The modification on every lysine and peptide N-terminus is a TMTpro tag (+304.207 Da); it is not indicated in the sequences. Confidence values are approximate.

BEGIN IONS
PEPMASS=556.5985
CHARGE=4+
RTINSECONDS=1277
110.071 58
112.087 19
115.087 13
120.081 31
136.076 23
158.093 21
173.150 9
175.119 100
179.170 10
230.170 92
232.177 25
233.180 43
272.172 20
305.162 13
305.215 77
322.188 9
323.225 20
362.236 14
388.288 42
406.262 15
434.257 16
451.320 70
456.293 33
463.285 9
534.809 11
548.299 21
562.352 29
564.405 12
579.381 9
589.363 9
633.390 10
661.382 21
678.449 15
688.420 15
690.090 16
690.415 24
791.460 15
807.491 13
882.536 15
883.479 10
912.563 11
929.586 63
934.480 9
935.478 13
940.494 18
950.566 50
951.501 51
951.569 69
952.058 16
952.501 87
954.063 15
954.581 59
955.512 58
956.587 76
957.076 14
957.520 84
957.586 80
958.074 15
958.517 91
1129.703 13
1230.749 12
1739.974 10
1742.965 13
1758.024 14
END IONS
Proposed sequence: KQQTTVPQKPR (90%)
Calculated mass: 2222.3681 Da; Precursor error: -1.4 ppm; Share of listed intensity explained: 18%; Cleavages seen: 5 of 10; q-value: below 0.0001; From protein: Polymerase delta-interacting protein 3 (POLDIP3, Q9BY77); Position in protein: 102-112; Taxon: Homo sapiens; Precursor neutral mass: 2222.365 Da; Order not shown by the fragments: K1-Q3, T5-V6, P7-K9
Peaks accounted for:
175.12: y1 +R
272.17: y2 +P
929.59: y5 +PQK
1129.70: y7 +TV
1230.75: y8 +T
158.09: y1-17
912.56: y5-17
589.36: b5-18^2
112.09: Imm-R-17
305.22: intact tag

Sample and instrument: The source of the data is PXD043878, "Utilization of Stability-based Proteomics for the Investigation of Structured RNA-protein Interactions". The sample originates from Homo sapiens. Experimental condition: strain: LNCaP; material: nuclear lysate. Digested with trypsin. The measurements used Orbitrap Exploris 480 as the mass spectrometer and HCD for fragmentation.